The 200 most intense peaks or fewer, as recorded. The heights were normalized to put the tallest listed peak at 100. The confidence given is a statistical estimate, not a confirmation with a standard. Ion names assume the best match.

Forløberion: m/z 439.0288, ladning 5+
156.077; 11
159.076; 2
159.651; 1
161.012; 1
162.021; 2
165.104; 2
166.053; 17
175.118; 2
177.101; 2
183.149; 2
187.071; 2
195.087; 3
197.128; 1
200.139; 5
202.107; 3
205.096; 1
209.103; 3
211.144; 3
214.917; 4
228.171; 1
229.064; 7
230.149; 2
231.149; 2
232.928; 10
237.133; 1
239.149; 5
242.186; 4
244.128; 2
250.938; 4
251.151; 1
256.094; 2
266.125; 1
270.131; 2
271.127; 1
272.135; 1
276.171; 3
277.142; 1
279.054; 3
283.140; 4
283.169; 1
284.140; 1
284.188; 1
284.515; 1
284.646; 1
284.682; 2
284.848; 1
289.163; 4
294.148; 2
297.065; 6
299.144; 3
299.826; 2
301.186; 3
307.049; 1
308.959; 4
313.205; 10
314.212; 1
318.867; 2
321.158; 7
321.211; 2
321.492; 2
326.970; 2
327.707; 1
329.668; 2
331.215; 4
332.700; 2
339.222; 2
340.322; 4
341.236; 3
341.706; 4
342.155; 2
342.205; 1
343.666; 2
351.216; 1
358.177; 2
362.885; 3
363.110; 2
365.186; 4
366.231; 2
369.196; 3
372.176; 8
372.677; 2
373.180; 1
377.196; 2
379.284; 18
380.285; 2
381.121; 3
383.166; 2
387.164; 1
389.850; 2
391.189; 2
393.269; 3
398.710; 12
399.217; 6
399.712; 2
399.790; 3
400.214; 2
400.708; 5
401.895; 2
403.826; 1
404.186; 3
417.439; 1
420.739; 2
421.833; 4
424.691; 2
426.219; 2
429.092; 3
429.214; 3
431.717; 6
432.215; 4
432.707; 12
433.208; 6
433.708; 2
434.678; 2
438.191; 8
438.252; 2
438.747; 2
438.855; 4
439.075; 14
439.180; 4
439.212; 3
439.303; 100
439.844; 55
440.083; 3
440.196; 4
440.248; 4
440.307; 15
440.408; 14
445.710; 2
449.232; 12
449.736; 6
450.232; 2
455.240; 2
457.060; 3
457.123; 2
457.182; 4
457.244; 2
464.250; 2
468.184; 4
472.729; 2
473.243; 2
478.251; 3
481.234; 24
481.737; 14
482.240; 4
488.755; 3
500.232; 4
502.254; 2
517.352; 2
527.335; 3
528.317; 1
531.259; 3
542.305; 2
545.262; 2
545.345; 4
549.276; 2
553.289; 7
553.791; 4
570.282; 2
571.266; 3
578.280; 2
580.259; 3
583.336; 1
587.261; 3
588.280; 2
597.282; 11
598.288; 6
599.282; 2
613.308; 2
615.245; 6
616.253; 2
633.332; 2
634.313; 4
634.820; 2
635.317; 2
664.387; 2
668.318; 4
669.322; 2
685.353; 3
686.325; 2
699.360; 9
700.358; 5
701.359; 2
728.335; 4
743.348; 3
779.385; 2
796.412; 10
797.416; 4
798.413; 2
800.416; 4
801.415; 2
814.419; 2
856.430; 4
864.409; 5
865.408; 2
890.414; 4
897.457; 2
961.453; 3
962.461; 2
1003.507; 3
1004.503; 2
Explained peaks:
| m/z | ion |
|---|---|
| 166.053 | y1 +M[Oxidation] |
| 294.148 | y2 +K |
| 365.186 | y3 +A |
| 864.409 | y7 |
| 432.707 | y7 2+ |
| 961.453 | y8 +P |
| 481.234 | y8 2+ |
| 321.158 | y8 3+ |
| 276.171 | b2 +FK |
| 686.325 | b6 |
| 343.666 | b6 2+ |
| 743.348 | b7 +G |
| 372.176 | b7 2+ |
| 890.414 | b8 +F |
| 445.710 | b8 2+ |
| 1003.507 | b9 +L |
| 502.254 | b9 2+ |
| 633.332 | b17 3+ |
| 230.149 | y2-CH4SO |
| 301.186 | y3-CH4SO |
| 400.708 | y7-CH4SO 2+ |
| 897.457 | y8-CH4SO |
| 449.232 | y8-CH4SO 2+ |
| 531.259 | b5-H2O |
| 668.318 | b6-H2O |
| 266.125 | internal AHG |
| 342.155 | internal HGF |
| 351.216 | internal PPR |
| 455.240 | internal HGFL |
| 500.232 | internal PRMD |
| 571.266 | internal PRMDA |
| 597.282 | internal PPRMD |
| 699.360 | internal PRMDAK |
| 321.492 | y8 3+ iso1 |
| 372.677 | b7 2+ iso1 |
| 373.180 | b7 2+ iso2 |
| 433.208 | y7 2+ iso1 |
| 433.708 | y7 2+ iso2 |
| 449.736 | y8-CH4SO 2+ iso1 |
| 481.737 | y8 2+ iso1 |
| 482.240 | y8 2+ iso2 |
| 598.288 | internal PPRMD iso1 |
| 669.322 | b6-H2O iso1 |
| 700.358 | internal PRMDAK iso1 |
| 701.359 | internal PRMDAK iso2 |
| 865.408 | y7 iso1 |
| 962.461 | y8 iso1 |
| 1004.503 | b9 iso1 |
Plausible peptides:
  FKDSAHGFLKVPPRMDAKM[Oxidation] (99%)
Precursor error: -0.1 ppm | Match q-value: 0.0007 | Source protein: Serotransferrin (TF, P02787) | Species: Homo sapiens | Measured neutral mass: 2190.108 Da | Residues the ladder does not order: F1-K2, D3-H6, K10-V11, P13-D16

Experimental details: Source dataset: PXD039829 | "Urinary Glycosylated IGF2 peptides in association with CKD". The sample comes from Homo sapiens. Urine diluted with urea/NH4OH/SDS, 20 kDa ultrafiltration, PD-10 desalting, lyophilised, reconstituted in water; CE-MS/MS on Orbitrap Velos, positive mode, HCD top 20. Recorded for this sample: material: urine; method: CE-MS/MS, Orbitrap Velos, positive mode, HCD. No digest: the peptides were measured without adding a protease.